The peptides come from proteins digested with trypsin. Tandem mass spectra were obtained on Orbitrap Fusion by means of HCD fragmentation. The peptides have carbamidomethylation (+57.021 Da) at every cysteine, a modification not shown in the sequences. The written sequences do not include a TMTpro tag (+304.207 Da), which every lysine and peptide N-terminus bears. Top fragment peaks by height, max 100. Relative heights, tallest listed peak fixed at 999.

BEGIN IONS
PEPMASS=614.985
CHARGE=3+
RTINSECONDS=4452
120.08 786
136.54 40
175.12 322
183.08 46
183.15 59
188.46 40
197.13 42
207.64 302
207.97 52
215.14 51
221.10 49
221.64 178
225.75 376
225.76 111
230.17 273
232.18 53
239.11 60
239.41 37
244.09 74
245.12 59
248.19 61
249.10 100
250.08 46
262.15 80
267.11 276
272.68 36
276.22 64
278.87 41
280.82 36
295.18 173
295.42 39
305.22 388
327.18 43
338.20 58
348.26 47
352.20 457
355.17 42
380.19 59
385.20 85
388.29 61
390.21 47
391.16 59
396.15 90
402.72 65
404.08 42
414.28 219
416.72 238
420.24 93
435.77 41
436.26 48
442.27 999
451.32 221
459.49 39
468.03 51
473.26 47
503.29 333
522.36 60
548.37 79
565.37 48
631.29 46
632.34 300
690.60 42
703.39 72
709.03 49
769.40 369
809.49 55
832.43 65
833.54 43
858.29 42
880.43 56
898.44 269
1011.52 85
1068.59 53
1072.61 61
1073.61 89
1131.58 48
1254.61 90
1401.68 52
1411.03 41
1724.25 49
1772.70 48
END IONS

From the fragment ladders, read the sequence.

For precursor m/z 614.985 and charge 3+: neutral mass 1841.933 Da.

y series read C-terminus first; origin at water plus a proton (19.018):
y1 175.12: +156.10 = R
y2 262.15: +87.03 = S
y3 390.21: +128.06 = Q
y4 503.29: +113.08 = L/I
y5 632.34: +129.05 = E
y6 769.40: +137.06 = H
y7 898.44: +129.04 = E
y8 1011.52: +113.08 = L/I
y10 1254.61: +243.09 = possibly D + Q, or E + N, or G + W
y11 1401.68: +147.07 = F
Interval from the last y ion to the full peptide (MH+): 441.26 = H with the terminal +304.21

The b-ion series, read from the N-terminus, with a start of 1.007 (one proton):
b1 442.27: +441.26 = H with the terminal +304.21
b3 703.39: +261.12 = possibly F + N
b4 832.43: +129.04 = E

b 703.39 plus y 1254.61 differs from the neutral mass plus two protons by 114.05 = N

The matching sequence is HFNELEHELQSR, which has a calculated mass of 1841.934 Da. The steps do not tell L from I, so the letters chosen there are not shown by the ladders.

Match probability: 0.99
Peak identities: F immonium 120.08, y1 175.12, b1++ 221.64, internal EH-CO 239.11, internal NE 244.09, y2-NH3 245.12, internal EH-H2O 249.10, y2 262.15, internal EH 267.11, b2++ 295.18, tag ion 305.22, b3++ 352.20, internal LEH 380.19, y6++ 385.20, y3 390.21, internal FNE 391.16, internal EHE 396.15, a1 414.28, b4++ 416.72, b1 442.27, b5++ 473.26, y4 503.29, y5 632.34, b3 703.39, y6 769.40, b4 832.43, y7-H2O 880.43, y7 898.44, y8 1011.52, y10 1254.61, y11 1401.68